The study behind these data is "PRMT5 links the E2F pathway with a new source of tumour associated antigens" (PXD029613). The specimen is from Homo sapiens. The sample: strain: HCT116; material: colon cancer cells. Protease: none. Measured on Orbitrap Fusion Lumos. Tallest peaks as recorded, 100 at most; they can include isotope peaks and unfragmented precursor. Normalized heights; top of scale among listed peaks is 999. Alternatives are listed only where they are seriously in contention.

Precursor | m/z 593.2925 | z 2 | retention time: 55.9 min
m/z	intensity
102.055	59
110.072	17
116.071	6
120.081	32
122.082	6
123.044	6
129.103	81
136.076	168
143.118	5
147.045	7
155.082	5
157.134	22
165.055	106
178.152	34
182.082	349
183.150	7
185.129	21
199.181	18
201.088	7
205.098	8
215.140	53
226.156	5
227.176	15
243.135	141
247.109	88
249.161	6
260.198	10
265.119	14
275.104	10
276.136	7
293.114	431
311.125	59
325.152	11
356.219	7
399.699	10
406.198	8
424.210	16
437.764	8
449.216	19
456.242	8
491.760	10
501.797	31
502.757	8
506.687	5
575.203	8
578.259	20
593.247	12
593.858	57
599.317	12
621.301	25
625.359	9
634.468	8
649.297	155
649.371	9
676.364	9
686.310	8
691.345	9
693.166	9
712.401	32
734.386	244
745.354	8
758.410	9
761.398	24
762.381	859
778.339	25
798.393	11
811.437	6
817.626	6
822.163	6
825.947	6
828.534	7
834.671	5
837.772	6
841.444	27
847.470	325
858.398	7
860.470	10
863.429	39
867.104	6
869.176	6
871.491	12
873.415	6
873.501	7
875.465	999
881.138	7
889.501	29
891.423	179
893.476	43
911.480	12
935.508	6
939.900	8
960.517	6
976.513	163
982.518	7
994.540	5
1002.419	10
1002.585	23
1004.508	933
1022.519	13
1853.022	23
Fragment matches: [(182.082, "y1 +Y"), (311.125, "y2 +E"), (424.210, "y3 +L"), (893.476, "y7"), (1022.519, "y8 +E"), (293.114, "b2 +YE"), (449.216, "b3 +R"), (578.259, "b4 +E"), (649.297, "b5 +A"), (325.152, "b5 2+"), (762.381, "b6 +I"), (875.465, "b7 +L"), (1004.508, "b8 +E"), (502.757, "b8 2+"), (406.198, "y3-H2O"), (275.104, "b2-H2O"), (745.354, "b6-NH3"), (265.119, "a2"), (621.301, "a5"), (734.386, "a6"), (847.470, "a7"), (976.513, "a8"), (157.134, "int AI-CO"), (185.129, "int AI"), (199.181, "int IL-CO"), (201.088, "int EA"), (215.140, "int LE-CO"), (227.176, "int IL"), (243.135, "int LE"), (356.219, "int ILE"), (102.055, "imm(E)"), (136.076, "imm(Y)")]
Peptide: YEREAILEY [99%]
Mods: none
Calculated monoisotopic mass: 1184.5714 Da
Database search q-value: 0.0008
Protein: Nitric oxide synthase-interacting protein (NOSIP, Q9Y314)
Position in protein: 65-73